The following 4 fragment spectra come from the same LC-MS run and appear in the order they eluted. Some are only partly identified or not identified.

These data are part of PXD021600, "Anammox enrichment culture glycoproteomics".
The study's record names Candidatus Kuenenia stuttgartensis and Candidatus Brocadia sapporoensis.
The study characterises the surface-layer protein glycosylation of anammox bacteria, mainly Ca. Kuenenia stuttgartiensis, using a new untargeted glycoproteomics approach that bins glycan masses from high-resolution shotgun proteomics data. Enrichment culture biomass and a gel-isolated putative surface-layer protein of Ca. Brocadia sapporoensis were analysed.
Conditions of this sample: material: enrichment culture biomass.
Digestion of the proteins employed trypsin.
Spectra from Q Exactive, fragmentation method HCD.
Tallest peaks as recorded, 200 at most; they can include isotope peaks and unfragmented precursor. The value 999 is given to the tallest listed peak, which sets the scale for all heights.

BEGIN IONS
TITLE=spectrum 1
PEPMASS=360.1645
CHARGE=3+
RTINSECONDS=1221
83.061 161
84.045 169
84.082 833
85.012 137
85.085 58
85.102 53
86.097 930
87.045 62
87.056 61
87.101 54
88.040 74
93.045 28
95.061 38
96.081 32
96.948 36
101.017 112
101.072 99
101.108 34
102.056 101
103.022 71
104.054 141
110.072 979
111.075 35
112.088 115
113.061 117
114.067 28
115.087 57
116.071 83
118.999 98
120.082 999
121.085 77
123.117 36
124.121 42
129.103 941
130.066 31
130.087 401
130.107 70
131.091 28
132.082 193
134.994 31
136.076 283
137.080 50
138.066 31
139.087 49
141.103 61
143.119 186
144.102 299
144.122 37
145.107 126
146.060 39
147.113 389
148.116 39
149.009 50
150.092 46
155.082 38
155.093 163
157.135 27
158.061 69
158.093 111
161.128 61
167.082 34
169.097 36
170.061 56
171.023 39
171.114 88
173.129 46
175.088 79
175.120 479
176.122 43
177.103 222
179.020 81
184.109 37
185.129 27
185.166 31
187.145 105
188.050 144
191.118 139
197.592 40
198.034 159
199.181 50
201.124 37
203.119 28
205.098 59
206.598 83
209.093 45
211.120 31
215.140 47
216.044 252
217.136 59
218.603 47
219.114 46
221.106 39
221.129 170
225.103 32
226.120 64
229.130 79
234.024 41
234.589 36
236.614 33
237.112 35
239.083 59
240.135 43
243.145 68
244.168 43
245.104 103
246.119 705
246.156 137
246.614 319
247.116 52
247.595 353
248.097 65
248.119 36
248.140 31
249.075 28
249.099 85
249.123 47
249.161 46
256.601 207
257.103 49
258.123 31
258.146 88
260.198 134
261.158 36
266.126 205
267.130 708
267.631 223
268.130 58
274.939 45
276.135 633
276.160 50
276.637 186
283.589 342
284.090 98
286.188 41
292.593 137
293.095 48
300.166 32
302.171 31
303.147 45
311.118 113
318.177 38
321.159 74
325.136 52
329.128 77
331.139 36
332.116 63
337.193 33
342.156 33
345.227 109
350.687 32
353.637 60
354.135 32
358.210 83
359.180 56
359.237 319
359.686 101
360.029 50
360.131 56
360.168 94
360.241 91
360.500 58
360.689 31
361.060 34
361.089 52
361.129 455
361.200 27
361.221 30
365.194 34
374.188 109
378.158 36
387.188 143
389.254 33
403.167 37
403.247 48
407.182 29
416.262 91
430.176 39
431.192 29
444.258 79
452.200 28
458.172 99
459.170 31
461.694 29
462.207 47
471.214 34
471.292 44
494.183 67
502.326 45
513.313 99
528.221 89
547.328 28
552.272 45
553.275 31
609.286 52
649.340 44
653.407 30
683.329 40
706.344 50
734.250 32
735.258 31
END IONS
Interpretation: HQFDPAVAR and a calcium ion in place of two protons (+37.947 Da), position not fixed by the fragments, 0.75
Ions assigned:
ion	m/z
imm. Q-17	84.045
imm. Q	101.072
imm. H	110.072
imm. H isotope	111.075
imm. R-17	112.088
imm. F	120.082
imm. F isotope	121.085
y1-17	158.093
y1	175.120
y1 isotope	176.122
y2-17	229.130
y2	246.156
b2-17	249.099
b2	266.126
b4^2	283.589
b4^2 isotope	284.090
y6-17^2	325.136
b5^2	332.116
y3	345.227
y7^2	407.182
y4	416.262
y8-18^2	462.207
y8^2	471.214
y5	513.313

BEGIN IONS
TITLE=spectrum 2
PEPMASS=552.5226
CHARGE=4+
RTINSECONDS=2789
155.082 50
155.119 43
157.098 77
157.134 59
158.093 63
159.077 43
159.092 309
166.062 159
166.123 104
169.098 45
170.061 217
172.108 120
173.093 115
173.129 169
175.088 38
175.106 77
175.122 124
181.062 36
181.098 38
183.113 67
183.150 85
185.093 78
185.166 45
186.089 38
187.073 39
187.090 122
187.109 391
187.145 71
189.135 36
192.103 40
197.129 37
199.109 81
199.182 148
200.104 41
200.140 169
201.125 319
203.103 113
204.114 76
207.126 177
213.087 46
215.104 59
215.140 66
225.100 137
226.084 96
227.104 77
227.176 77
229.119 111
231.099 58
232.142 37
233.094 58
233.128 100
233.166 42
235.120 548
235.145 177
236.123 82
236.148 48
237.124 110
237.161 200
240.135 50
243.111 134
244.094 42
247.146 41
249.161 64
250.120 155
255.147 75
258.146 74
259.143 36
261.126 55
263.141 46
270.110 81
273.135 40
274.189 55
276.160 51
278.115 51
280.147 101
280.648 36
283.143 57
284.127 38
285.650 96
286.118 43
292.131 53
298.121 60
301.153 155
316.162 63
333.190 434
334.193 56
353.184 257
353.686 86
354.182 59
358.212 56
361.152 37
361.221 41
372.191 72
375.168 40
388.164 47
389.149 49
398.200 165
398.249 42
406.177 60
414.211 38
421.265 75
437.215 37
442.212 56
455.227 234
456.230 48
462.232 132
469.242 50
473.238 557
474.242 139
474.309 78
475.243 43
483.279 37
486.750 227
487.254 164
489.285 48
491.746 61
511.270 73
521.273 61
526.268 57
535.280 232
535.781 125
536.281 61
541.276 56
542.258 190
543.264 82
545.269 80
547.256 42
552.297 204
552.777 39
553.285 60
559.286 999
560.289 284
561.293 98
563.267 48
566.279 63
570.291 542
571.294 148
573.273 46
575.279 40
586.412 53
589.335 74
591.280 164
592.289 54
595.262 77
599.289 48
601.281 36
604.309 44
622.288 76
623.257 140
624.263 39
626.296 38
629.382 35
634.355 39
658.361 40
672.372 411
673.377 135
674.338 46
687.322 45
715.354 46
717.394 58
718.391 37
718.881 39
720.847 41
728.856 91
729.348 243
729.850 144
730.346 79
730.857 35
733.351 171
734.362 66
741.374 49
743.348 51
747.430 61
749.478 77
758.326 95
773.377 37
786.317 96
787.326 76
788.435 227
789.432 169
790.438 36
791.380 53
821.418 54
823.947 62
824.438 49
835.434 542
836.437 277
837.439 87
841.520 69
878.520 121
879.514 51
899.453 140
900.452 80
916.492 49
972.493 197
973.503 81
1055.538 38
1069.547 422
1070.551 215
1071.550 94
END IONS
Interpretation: TAKGDPYQNYPHYIPEGSR[Methyl], 0.65; alternatively TAKGDPYQNYPHYIPE[Methyl]GSR, 0.10
Positional isomers that this scan does not fully resolve.
Ions assigned (top candidate):
ion	m/z
b2-18	155.082
y3-18^2	158.093
int. EG-28	159.077
y1-17	172.108
b2	173.093
int. DP-28	185.093
int. EG	187.073
y1	189.135
int. PE-28	199.109
int. AK	200.140
int. PH-28	207.126
int. DP	213.087
int. PE	227.104
int. PY-28	233.128
int. PH	235.120
int. PH isotope	236.123
b5^2	237.124
int. QN	243.111
int. NY-28	250.120
y2-17	259.143
int. PY	261.126
int. GDP	270.110
int. NY	278.115
y5^2	280.147
y5^2 isotope	280.648
int. PEG	284.127
b6^2	285.650
int. YQ	292.131
int. KGD	301.153
y3-17	316.162
y3	333.190
y3 isotope	334.193
b4	358.212
int. AKGD	372.191
int. NYP	375.168
int. YQN	406.177
b5-18	455.227
b5-18 isotope	456.230
y4	462.232
b5	473.238
b5 isotope	474.242
b5 2nd isotope	475.243
y8^2	486.750
y8^2 isotope	487.254
int. PHYI	511.270
y9-18^2	526.268
y9^2	535.280
y9^2 isotope	535.781
y9^2 2nd isotope	536.281
y5-18	541.276
y5-17	542.258
y5-17 isotope	543.264
y5	559.286
y5 isotope	560.289
y5 2nd isotope	561.293
b6	570.291
b6 isotope	571.294
y6	672.372
y6 isotope	673.377
y12-18^2	728.856
y12-17^2	729.348
y12-17^2 isotope	729.850
y12-17^2 2nd isotope	730.346
b7	733.351
y7	835.434
y7 isotope	836.437
y7 2nd isotope	837.439
y8	972.493
y8 isotope	973.503
y9	1069.547
y9 isotope	1070.551
y9 2nd isotope	1071.550

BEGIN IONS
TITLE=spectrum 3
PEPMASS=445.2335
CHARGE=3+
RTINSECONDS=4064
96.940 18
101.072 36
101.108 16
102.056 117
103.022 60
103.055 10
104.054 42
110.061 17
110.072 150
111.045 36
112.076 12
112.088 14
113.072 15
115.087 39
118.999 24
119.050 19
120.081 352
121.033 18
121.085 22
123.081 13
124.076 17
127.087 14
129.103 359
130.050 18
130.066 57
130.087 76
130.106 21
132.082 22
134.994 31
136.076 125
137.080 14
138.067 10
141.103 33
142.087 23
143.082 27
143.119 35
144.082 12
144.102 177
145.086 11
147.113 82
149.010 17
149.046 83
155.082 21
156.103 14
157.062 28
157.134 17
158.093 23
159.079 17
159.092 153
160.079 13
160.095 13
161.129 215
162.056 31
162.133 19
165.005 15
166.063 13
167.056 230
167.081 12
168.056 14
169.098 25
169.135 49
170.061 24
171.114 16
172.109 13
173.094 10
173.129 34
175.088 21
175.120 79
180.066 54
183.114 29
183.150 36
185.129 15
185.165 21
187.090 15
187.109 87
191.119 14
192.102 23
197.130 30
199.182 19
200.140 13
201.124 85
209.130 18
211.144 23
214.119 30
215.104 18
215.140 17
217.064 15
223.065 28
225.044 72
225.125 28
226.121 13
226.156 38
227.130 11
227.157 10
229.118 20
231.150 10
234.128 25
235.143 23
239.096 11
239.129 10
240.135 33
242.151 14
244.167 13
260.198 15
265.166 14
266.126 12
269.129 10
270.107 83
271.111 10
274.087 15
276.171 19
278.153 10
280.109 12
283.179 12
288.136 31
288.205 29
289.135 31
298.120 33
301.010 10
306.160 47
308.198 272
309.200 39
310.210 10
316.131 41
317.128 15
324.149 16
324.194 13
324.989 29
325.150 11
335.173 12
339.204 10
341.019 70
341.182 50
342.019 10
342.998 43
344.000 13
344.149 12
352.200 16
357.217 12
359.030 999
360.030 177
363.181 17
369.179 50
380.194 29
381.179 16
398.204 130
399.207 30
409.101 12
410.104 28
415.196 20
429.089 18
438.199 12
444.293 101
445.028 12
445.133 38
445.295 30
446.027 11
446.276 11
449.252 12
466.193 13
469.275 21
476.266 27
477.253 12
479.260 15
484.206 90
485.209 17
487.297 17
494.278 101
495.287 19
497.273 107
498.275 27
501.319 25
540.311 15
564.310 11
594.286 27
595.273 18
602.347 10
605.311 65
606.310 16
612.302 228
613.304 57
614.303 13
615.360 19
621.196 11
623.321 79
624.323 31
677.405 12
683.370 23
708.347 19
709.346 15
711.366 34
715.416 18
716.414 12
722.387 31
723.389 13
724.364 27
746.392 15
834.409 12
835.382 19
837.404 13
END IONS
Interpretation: no confident match

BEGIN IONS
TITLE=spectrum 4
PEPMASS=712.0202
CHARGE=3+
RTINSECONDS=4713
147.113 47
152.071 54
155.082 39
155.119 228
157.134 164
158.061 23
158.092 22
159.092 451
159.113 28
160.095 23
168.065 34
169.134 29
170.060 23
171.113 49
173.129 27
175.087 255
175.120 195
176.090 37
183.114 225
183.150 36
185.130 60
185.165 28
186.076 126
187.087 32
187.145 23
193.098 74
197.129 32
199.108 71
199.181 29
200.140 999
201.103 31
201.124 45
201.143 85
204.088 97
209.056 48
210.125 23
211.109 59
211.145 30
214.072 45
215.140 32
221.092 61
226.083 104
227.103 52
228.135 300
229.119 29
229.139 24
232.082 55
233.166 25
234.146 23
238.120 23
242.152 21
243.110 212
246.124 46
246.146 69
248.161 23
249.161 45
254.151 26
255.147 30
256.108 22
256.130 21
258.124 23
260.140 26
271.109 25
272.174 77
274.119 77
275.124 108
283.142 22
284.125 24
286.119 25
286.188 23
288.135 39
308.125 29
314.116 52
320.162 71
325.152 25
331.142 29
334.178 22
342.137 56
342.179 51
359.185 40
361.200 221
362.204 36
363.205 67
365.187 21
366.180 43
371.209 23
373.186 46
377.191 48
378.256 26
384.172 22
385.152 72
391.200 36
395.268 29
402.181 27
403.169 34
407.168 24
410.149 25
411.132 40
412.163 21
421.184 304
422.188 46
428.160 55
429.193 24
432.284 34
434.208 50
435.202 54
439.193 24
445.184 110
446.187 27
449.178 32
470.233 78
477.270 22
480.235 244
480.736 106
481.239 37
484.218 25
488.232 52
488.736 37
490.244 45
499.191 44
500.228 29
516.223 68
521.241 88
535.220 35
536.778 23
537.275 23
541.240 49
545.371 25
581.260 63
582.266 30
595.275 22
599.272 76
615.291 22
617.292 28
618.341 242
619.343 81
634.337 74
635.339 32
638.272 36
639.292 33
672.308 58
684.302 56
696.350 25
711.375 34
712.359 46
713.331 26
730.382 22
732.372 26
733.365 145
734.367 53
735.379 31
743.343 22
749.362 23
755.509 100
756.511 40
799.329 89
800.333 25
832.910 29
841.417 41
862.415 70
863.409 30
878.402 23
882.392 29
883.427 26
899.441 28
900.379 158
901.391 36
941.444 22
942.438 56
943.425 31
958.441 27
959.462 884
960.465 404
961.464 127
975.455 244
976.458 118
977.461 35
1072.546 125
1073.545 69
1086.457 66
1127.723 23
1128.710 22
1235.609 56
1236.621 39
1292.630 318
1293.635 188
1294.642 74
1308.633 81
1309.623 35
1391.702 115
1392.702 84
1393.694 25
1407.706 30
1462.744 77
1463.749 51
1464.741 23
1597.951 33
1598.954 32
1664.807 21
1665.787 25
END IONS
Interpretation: NINQW[Oxidation]AVGYIPEDKEWR, 0.90
Error: +5.1 ppm | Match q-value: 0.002
Ions assigned:
ion	m/z
y1-17	158.092
imm. W	159.092
imm. W isotope	160.095
int. AV	171.113
y1	175.120
int. IP-28	183.150
int. GY-28	193.098
int. PE-28	199.108
a2	200.140
a2 isotope	201.143
b2-18	210.125
b2-17	211.109
int. IP	211.145
int. GY	221.092
int. PE	227.103
b2	228.135
b2 isotope	229.139
int. NQ	243.110
int. W[Oxidation]A-28	246.124
int. W[Oxidation]A	274.119
int. VGY	320.162
b3-17	325.152
int. QW[Oxidation]	331.142
int. GYI	334.178
b3	342.179
y2	361.200
y2 isotope	362.204
int. W[Oxidation]AV	373.186
int. AVGY	391.200
int. QW[Oxidation]A	402.181
int. NQW[Oxidation]	445.184
int. NQW[Oxidation] isotope	446.187
b4	470.233
y7^2	480.235
y7^2 isotope	480.736
y7^2 2nd isotope	481.239
y3	490.244
int. NQW[Oxidation]A	516.223
y8^2	536.778
y8^2 isotope	537.275
int. PEDKE	599.272
y4	618.341
y4 isotope	619.343
b5	672.308
y11^2	696.350
y5	733.365
y5 isotope	734.367
b6	743.343
y13^2	832.910
y6	862.415
b8	899.441
y7-18	941.444
y7-17	942.438
y7	959.462
y7 isotope	960.465
y7 2nd isotope	961.464
y8	1072.546
y8 isotope	1073.545
y9	1235.609
y9 isotope	1236.621
y10	1292.630
y10 isotope	1293.635
y10 2nd isotope	1294.642
y11	1391.702
y11 isotope	1392.702
y11 2nd isotope	1393.694
y12	1462.744
y12 isotope	1463.749
y12 2nd isotope	1464.741
y13	1664.807